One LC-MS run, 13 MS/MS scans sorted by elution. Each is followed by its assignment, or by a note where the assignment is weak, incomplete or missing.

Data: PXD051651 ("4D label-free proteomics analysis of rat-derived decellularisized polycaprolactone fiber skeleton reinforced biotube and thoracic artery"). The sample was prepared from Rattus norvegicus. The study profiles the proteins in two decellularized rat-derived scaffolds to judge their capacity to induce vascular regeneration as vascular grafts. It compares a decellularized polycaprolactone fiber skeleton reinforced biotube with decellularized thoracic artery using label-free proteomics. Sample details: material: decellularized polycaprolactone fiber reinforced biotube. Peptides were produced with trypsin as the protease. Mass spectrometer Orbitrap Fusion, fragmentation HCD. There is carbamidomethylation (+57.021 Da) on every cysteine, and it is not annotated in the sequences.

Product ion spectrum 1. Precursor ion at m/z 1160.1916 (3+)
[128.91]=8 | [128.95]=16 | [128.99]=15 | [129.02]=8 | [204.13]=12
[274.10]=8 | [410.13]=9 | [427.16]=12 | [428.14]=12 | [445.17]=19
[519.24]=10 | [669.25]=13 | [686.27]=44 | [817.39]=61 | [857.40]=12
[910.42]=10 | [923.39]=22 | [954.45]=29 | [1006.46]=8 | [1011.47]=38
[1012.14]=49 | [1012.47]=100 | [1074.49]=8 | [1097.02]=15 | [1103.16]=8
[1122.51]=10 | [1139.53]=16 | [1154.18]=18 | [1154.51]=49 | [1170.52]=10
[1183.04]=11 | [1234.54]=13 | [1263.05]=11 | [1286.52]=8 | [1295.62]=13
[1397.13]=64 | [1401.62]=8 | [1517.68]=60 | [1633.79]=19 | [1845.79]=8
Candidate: unidentified

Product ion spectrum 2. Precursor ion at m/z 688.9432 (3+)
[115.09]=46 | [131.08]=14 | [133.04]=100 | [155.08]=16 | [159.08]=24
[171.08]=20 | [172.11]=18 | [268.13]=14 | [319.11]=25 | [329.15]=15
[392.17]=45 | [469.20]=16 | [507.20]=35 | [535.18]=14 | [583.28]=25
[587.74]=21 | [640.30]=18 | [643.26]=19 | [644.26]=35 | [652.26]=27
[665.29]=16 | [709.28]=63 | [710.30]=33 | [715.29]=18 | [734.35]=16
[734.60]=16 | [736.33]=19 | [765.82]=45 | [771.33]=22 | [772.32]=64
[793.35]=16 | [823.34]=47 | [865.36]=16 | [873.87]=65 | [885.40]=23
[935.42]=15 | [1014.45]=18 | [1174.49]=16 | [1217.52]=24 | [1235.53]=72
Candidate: TGCTDINECEIGAHN[+0.9840]CGR
Confidence: 99%
Error: -0.8 ppm | Explained intensity: 61% | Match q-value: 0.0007 | Source protein: Fibrillin-1 (Fbn1, A6HPX0)
Labelled peaks:
m/z 131.08: a2
m/z 133.04: imm C(cam)
m/z 159.08: b2
m/z 319.11: b3
m/z 392.17: y3
m/z 507.20: y4
m/z 535.18: b5
m/z 587.74: y10^2+
m/z 643.26: y11-18^2+
m/z 644.26: y5
m/z 652.26: y11^2+
m/z 709.28: y12^2+
m/z 715.29: y6
m/z 765.82: y13^2+
m/z 772.32: y7
m/z 823.34: y14^2+
m/z 873.87: y15^2+
m/z 885.40: y8
m/z 1014.45: y9
m/z 1174.49: y10

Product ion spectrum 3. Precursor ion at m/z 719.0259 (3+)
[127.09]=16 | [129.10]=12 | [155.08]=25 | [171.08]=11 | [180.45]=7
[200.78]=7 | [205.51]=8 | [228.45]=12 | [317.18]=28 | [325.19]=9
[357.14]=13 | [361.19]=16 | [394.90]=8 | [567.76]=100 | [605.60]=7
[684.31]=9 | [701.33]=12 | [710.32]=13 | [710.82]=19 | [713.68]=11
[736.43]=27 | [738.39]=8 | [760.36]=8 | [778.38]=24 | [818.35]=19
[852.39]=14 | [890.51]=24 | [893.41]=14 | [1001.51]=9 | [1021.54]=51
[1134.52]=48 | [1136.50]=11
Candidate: GPLGKP[+15.9949]GLPGMP[+15.9949]GADGPP[+15.9949]GHP[+15.9949]GK
Confidence: 35%
Labelled peaks:
m/z 127.09: a2
m/z 129.10: y1-18
m/z 155.08: b2
m/z 171.08: int P[+15.9949]G
m/z 317.18: y3
m/z 325.19: b4
m/z 357.14: int P[+15.9949]GAD
m/z 361.19: y7^2+
m/z 567.76: y12^2+
m/z 710.32: y15^2+
m/z 710.82: y15^2+ M+1
m/z 736.43: b8
m/z 778.38: y8
m/z 890.51: b10
m/z 893.41: y9
m/z 1021.54: b11
m/z 1134.52: y12

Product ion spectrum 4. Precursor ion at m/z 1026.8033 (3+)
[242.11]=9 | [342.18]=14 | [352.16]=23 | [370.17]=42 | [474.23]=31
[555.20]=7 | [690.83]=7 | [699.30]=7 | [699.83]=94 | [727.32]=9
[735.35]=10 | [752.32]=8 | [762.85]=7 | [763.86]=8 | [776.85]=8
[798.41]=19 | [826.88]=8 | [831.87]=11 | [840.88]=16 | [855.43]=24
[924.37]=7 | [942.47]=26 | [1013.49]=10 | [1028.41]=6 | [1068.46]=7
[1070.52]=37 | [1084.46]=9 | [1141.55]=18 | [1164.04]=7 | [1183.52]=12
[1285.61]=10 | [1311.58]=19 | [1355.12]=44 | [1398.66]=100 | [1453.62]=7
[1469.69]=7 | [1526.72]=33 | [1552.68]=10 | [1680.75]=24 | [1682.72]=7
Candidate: no confident match

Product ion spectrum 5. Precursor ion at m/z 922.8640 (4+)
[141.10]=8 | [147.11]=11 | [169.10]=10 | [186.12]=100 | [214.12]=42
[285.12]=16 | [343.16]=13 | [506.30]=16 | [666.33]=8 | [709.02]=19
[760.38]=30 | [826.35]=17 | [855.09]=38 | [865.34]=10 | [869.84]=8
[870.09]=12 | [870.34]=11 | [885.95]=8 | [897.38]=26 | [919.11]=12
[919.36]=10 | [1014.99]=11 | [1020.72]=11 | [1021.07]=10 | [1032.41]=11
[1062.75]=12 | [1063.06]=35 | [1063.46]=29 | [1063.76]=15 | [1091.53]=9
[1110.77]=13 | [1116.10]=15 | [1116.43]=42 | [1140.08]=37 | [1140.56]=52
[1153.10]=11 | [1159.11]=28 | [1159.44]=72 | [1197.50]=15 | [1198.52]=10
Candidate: NVECGAGHFCHDNQSCCKDSQGGWACCPYVK
Confidence: 90%
Error: +0.1 ppm | Explained intensity: 45% | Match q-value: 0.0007 | Source protein: Progranulin (Grn, P23785)
Labelled peaks:
m/z 147.11: y1
m/z 186.12: a2
m/z 214.12: b2
m/z 343.16: b3
m/z 506.30: y4
m/z 666.33: y5
m/z 826.35: y6
m/z 1062.75: y27^3+
m/z 1116.10: y28^3+
m/z 1116.43: y28^3+ M+1
m/z 1159.11: y29^3+
m/z 1159.44: y29^3+ M+1
m/z 1197.50: y10

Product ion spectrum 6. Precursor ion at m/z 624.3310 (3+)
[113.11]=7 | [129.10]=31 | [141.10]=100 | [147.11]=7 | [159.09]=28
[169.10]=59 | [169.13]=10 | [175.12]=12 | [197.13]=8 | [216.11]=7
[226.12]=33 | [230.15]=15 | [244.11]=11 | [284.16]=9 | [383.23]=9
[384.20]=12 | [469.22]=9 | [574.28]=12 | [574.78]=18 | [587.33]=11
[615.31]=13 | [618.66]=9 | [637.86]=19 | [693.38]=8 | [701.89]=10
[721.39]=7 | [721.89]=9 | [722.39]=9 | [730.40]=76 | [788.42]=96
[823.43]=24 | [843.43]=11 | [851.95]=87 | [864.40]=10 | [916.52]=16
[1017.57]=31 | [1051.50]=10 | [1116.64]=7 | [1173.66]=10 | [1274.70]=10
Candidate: [+26.0157]-AAGWGQTGVTKPTSNTLR
Confidence: 80%
Labelled peaks:
m/z 141.10: a2
m/z 159.09: imm W
m/z 169.10: b2
m/z 175.12: y1
m/z 216.11: int GW-28
m/z 226.12: b3
m/z 230.15: int TK
m/z 244.11: int GW
m/z 469.22: b5
m/z 587.33: y11^2+
m/z 618.66: p-17^3+
m/z 637.86: y12^2+
m/z 701.89: y13^2+
m/z 721.39: y14-18^2+
m/z 721.89: y14-17^2+
m/z 722.39: y14-17^2+ M+1
m/z 730.40: y14^2+
m/z 788.42: y7
m/z 823.43: y15^2+
m/z 843.43: y16-17^2+
m/z 851.95: y16^2+
m/z 916.52: y8
m/z 1017.57: y9
m/z 1116.64: y10
m/z 1173.66: y11
m/z 1274.70: y12

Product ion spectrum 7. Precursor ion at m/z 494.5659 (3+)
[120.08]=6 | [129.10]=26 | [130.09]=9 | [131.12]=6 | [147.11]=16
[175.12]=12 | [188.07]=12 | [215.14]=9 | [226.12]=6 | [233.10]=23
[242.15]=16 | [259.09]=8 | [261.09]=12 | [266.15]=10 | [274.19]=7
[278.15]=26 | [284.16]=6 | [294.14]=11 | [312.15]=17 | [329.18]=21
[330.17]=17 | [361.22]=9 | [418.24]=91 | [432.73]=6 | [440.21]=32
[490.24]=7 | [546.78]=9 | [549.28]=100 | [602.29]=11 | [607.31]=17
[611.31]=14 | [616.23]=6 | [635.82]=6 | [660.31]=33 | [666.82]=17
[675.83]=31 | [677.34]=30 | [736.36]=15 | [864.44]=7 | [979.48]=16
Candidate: MEEIDKEISEMK
Confidence: 99%
Error: -2.1 ppm | Explained intensity: 39% | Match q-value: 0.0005 | Source protein: Actin related protein 2/3 complex, subunit 4 (Arpc4, A0ABZ3NNN1)
Labelled peaks:
m/z 129.10: y1-18
m/z 130.09: y1-17
m/z 147.11: y1
m/z 233.10: a2
m/z 261.09: b2
m/z 278.15: y2
m/z 312.15: int EIS-18
m/z 330.17: int EIS
m/z 432.73: y7^2+
m/z 490.24: y8^2+
m/z 546.78: y9^2+
m/z 607.31: y5
m/z 611.31: y10^2+
m/z 666.82: y11-18^2+
m/z 675.83: y11^2+
m/z 736.36: y6
m/z 864.44: y7
m/z 979.48: y8

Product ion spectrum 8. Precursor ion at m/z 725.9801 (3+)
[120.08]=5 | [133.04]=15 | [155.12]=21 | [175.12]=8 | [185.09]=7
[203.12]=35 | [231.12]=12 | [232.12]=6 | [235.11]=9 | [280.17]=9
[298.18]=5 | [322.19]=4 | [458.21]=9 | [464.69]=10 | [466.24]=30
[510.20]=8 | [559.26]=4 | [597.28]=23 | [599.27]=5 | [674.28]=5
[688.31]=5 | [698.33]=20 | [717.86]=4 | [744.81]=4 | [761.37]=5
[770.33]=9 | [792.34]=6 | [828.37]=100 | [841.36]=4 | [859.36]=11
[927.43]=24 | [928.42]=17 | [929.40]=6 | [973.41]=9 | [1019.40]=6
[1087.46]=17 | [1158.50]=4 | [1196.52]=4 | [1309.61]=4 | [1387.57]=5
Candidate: VMPSLCTN[+0.9840]GQCVNTM[+15.9949]GSFR
Confidence: 95%
Error: -1.5 ppm | Explained intensity: 65% | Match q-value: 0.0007 | Source protein: Fibrillin-2 (Fbn2, F1M5Q4)
Labelled peaks:
m/z 120.08: imm F
m/z 133.04: imm C(cam)
m/z 175.12: y1
m/z 185.09: int PS
m/z 203.12: a2
m/z 231.12: b2
m/z 235.11: int SF
m/z 280.17: int PSL-18
m/z 298.18: int PSL
m/z 322.19: y2
m/z 458.21: int PSLC
m/z 466.24: y4
m/z 559.26: int PSLCT
m/z 674.28: int PSLCTN[+0.9840]
m/z 688.31: b6
m/z 744.81: y13^2+
m/z 828.37: y7
m/z 927.43: y8
m/z 973.41: y17^2+
m/z 1087.46: y9
m/z 1387.57: y12

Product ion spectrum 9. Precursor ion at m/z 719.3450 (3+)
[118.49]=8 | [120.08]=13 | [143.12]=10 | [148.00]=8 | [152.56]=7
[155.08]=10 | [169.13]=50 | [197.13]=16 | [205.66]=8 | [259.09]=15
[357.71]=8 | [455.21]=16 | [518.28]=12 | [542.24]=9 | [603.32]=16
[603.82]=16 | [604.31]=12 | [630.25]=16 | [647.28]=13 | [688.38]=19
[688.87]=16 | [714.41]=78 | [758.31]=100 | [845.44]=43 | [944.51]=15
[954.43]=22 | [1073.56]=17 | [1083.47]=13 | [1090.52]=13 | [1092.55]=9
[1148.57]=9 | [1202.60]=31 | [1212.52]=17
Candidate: AHYEEQPVEEVMPVLEEK
Confidence: 90%
Error: -0.5 ppm | Explained intensity: 74% | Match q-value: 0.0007 | Source protein: Staphylococcal nuclease domain-containing protein 1 (Snd1, Q66X93)
Labelled peaks:
m/z 169.13: int PV-28
m/z 197.13: int PV
m/z 259.09: int EE
m/z 357.71: y6^2+
m/z 455.21: int PVEE
m/z 518.28: y4
m/z 542.24: b9^2+
m/z 630.25: b5
m/z 647.28: b11-18^2+
m/z 714.41: y6
m/z 758.31: b6
m/z 845.44: y7
m/z 944.51: y8
m/z 954.43: b8
m/z 1073.56: y9
m/z 1083.47: b9
m/z 1202.60: y10
m/z 1212.52: b10

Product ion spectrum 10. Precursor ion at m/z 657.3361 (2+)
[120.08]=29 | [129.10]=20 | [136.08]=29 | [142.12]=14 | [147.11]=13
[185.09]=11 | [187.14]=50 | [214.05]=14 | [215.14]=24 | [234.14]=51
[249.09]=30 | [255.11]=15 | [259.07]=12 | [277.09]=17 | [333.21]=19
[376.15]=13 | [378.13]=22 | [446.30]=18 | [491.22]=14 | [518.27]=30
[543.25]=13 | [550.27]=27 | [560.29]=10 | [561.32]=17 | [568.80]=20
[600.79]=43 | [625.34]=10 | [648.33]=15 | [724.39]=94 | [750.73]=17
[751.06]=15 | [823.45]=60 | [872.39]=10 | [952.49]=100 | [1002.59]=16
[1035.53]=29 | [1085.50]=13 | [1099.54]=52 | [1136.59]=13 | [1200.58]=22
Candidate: ITM[+15.9949]EVYDLVSK
Confidence: 99%
Error: -0.6 ppm | Explained intensity: 78% | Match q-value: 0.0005 | Source protein: CD48 antigen (Cd48, P10252)
Labelled peaks:
m/z 129.10: y1-18
m/z 136.08: imm Y
m/z 147.11: y1
m/z 187.14: a2
m/z 215.14: b2
m/z 234.14: y2
m/z 249.09: int TM[+15.9949]
m/z 259.07: int M[+15.9949]E-18
m/z 277.09: int M[+15.9949]E
m/z 333.21: y3
m/z 376.15: int M[+15.9949]EV
m/z 446.30: y4
m/z 491.22: b4
m/z 518.27: y9-64^2+
m/z 550.27: y9^2+
m/z 561.32: y5
m/z 568.80: y10-64^2+
m/z 600.79: y10^2+
m/z 625.34: p-64^2+
m/z 648.33: p-18^2+
m/z 724.39: y6
m/z 823.45: y7
m/z 952.49: y8
m/z 1099.54: y9
m/z 1136.59: y10-64
m/z 1200.58: y10

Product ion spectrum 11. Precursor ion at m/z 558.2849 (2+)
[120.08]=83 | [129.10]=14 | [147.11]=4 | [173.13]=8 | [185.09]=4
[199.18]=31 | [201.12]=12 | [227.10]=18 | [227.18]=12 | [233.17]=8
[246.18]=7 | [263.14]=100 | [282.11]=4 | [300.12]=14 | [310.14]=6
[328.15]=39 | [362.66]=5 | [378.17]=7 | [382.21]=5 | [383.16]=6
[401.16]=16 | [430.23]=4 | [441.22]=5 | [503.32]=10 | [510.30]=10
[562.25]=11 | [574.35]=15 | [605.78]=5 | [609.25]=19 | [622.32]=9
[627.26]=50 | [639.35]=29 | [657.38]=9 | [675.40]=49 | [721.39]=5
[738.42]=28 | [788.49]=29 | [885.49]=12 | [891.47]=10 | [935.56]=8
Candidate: LLPETPSDPF
Confidence: 65%
Labelled peaks:
m/z 120.08: imm F
m/z 199.18: a2
m/z 227.18: b2
m/z 263.14: y2
m/z 282.11: int PSD-18
m/z 300.12: int PSD
m/z 310.14: int PET-18
m/z 328.15: int PET
m/z 378.17: y3
m/z 401.16: int TPSD
m/z 562.25: y5
m/z 627.26: int PETPSD

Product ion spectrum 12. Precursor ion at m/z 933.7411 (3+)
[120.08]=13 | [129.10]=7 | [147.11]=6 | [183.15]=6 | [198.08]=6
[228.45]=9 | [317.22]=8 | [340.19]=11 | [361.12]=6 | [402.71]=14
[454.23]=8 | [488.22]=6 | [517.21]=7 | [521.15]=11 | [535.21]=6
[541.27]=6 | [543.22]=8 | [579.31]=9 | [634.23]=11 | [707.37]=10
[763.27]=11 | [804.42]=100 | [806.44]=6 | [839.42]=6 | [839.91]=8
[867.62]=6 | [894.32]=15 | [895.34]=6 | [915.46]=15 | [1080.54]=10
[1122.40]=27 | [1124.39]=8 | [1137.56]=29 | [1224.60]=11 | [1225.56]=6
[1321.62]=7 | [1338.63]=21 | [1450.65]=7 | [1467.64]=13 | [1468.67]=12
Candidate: N[+0.9840]MNCIEMGGNPLENSGFEPGAFDGLK
Confidence: 65%
Other contenders: NMN[+0.9840]CIEMGGNPLENSGFEPGAFDGLK - 35%
The doubt is over which residue is modified.
Source protein: Biglycan (Bgn, P47853)
Labelled peaks for the leading candidate:
m/z 120.08: imm F
m/z 129.10: y1-18
m/z 147.11: y1
m/z 317.22: y3
m/z 340.19: int PLE
m/z 361.12: b3
m/z 402.71: y8^2+
m/z 454.23: int NPLE
m/z 488.22: int PGAFD
m/z 517.21: int NCIE
m/z 521.15: b4
m/z 579.31: y5
m/z 634.23: b5
m/z 707.37: y7
m/z 763.27: b6
m/z 804.42: y8
m/z 894.32: b7
m/z 915.46: y9-18
m/z 1080.54: y10
m/z 1122.40: b10
m/z 1137.56: y11
m/z 1224.60: y12
m/z 1321.62: y13-17
m/z 1338.63: y13
m/z 1450.65: y14-17

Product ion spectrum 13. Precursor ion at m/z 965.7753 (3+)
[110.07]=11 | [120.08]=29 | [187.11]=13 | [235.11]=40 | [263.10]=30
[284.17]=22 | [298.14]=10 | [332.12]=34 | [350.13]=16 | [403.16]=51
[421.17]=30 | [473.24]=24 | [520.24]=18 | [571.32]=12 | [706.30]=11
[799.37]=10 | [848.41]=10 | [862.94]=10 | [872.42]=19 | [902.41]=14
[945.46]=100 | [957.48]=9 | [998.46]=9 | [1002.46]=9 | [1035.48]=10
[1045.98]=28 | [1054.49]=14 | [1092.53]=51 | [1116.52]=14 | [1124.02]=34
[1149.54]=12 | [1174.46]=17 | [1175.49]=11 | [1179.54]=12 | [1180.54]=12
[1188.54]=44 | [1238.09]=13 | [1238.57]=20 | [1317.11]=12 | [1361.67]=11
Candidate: DFSAVEGVSMEPGTFNLFPCYQIHK with a sodium ion in place of a proton (+21.982 Da); the site is not settled
Confidence: 90%
Labelled peaks:
m/z 110.07: imm H
m/z 120.08: imm F
m/z 187.11: int VS
m/z 235.11: a2
m/z 263.10: b2
m/z 284.17: y2
m/z 332.12: b3-18
m/z 350.13: b3
m/z 403.16: b4-18
m/z 421.17: b4
m/z 473.24: y7^2+
m/z 520.24: b5
m/z 706.30: b7
m/z 848.41: y6
m/z 945.46: y7
m/z 1002.46: y16^2+
m/z 1045.98: y17^2+
m/z 1092.53: y8
m/z 1124.02: y19^2+
m/z 1174.46: b11
m/z 1179.54: y20-18^2+
m/z 1188.54: y20^2+
m/z 1238.09: y21^2+
m/z 1317.11: y23^2+